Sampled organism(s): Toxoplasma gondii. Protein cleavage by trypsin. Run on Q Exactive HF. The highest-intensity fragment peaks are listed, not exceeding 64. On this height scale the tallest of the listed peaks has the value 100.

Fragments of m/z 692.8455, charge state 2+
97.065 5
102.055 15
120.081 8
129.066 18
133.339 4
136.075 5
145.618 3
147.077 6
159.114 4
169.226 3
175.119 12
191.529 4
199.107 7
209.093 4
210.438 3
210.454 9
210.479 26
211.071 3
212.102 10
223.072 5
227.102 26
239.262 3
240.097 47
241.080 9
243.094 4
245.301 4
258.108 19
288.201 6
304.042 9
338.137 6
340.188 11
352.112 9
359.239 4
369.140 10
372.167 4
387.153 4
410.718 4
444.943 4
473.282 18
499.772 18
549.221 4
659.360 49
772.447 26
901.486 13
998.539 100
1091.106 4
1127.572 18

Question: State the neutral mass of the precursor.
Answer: The m/z less the proton mass (1.00728), all multiplied by 2, is 1383.676 Da.

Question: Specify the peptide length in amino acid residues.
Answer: Residues: 11.

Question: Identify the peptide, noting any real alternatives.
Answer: EQEPEIWNAIR (99%)

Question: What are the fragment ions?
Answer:
  102.055 a(1)
  175.119 y(1)
  199.107 int. EP-CO
  209.093 int. EP-H2O
  227.102 int. EP
  240.097 b(2)-H2O
  241.080 b(2)-NH3
  258.108 b(2)
  288.201 y(2)
  340.188 int. PEI
  359.239 y(3)
  369.140 b(3)-H2O
  372.167 int. WNA
  387.153 b(3)
  473.282 y(4)
  499.772 y(8)²⁺
  659.360 y(5)
  772.447 y(6)
  901.486 y(7)
  998.539 y(8)
  1127.572 y(9)